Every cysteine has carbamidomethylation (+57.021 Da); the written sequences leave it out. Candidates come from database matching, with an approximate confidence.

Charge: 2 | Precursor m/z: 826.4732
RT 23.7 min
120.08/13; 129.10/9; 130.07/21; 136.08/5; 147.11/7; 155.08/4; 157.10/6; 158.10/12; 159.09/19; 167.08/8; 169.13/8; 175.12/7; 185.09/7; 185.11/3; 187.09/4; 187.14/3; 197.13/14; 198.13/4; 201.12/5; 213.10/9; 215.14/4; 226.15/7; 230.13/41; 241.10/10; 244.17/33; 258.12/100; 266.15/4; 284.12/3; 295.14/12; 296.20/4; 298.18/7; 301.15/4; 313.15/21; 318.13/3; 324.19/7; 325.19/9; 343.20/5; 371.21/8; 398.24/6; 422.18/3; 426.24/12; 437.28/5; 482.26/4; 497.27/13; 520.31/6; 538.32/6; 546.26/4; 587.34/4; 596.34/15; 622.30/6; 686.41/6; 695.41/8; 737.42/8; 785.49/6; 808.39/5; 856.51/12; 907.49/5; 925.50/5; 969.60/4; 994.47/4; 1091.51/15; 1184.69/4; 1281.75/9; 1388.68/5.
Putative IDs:
1. WAIPSQIAVVTEIPK (confidence 99%)
Mass error: -1.6 ppm | Matched intensity: 54% | Cleavages seen: 9 of 14 | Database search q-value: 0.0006
Assigned peaks: 147.11 -> y1+ | 244.17 -> y2+ | 587.34 -> y5+ | 686.41 -> y6+ | 856.51 -> y8+ | 969.60 -> y9+ | 1184.69 -> y11+ | 1281.75 -> y12+ | 258.12 -> b2+ | 371.21 -> b3+ | 129.10 -> y1-H2O+ | 226.15 -> y2-H2O+ | 230.13 -> a2+ | 295.14 -> internal PSQ-H2O | 298.18 -> internal IPS | 313.15 -> internal PSQ | 426.24 -> internal IPSQ | 497.27 -> internal PSQIA | 596.34 -> internal PSQIAV | 159.09 -> immonium W

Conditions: Proteins were proteolysed with trypsin. The peptide ions were fragmented by HCD; the mass spectrometer was Q Exactive.